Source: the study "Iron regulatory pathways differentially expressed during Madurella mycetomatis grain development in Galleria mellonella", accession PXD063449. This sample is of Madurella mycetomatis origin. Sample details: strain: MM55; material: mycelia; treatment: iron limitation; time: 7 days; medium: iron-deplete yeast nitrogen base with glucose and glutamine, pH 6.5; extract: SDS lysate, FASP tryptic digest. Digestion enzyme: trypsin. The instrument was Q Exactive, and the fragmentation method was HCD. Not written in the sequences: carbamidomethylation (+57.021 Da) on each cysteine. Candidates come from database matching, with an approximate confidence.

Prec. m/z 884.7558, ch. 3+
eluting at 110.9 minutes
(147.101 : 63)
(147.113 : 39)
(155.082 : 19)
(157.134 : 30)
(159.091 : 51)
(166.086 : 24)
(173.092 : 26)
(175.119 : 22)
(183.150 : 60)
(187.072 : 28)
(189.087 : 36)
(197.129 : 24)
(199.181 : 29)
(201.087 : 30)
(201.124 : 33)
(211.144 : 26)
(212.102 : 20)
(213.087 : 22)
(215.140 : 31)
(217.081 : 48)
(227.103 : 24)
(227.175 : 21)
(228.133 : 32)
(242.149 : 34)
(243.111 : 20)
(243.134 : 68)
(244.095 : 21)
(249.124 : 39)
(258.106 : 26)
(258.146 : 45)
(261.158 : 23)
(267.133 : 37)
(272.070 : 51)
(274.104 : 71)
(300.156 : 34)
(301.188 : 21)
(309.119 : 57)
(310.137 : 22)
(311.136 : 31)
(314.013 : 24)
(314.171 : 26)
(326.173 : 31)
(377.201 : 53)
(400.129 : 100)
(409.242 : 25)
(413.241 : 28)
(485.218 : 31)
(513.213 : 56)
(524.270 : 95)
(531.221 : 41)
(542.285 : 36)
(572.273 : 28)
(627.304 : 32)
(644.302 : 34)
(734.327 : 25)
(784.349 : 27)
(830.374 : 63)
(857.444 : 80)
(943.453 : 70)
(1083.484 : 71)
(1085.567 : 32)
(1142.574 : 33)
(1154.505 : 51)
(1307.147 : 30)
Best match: ECQLLADLIEAIEAGNQEMFTEK
Assignment confidence: 0.90
PTMs: only the fixed ones | Molecular formula: C113H182N28O41S2 | Monoisotopic mass: 2651.2459 Da | Bond coverage: 10 of 22 | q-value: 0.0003 | Protein: Vesicular-fusion protein sec17 (MMYC01_201408, A0A175WC63) | Location: 237-259 | Taxon: Madurella mycetomatis | Measured neutral mass: 2651.246 Da
Peak annotations:
ion	m/z
y1+	147.113
y3+	377.201
y4+	524.270
y6+	784.349
y9+	1083.484
y10+	1154.505
b4+	531.221
b5+	644.302
b7+	830.374
b8+	943.453
y2-H2O+	258.146
b2-H2O+	272.070
b3-H2O+	400.129
b4-H2O+	513.213
internal EAG	258.106
internal LAD	300.156
internal IEA	314.171
internal LLAD	413.241